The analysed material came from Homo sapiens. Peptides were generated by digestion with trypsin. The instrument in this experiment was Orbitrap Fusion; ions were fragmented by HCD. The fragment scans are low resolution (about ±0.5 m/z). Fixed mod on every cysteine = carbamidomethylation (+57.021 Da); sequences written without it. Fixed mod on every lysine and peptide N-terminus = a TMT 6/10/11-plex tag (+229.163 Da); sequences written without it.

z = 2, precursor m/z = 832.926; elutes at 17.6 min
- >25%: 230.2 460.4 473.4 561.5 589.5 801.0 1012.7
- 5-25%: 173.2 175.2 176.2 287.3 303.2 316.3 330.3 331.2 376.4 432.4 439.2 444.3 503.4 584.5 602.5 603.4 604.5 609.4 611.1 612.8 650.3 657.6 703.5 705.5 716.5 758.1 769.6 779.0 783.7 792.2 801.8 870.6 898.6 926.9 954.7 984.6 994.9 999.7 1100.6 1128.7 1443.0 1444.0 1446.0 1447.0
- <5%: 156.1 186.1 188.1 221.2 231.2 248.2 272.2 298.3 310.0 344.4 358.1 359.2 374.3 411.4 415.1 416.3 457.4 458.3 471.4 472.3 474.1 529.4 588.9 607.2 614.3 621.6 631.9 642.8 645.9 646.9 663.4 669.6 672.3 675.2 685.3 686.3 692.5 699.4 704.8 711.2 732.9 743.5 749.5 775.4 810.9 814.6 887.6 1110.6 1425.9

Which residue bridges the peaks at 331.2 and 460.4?
The separation is 129.2, consistent with glutamate (E) at residue mass 129.0.

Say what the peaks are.
303.2,a1
331.2,b1
376.4,y1
432.4,a2
460.4,b2
473.4,y2
561.5,a3
584.5,y3-H2O
589.5,b3
602.5,y3
703.5,y4
814.6,y5-H2O

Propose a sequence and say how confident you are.
TEEPM[+15.9949]ETEPK
Conf.: 0.99
Alternatives: nothing close

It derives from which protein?
Chromodomain-helicase-DNA-binding protein 4 (CHD4, Q14839), residues 1627 to 1636.

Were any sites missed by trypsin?
Zero missed sites.

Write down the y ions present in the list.
y1, y2, y3 and y4.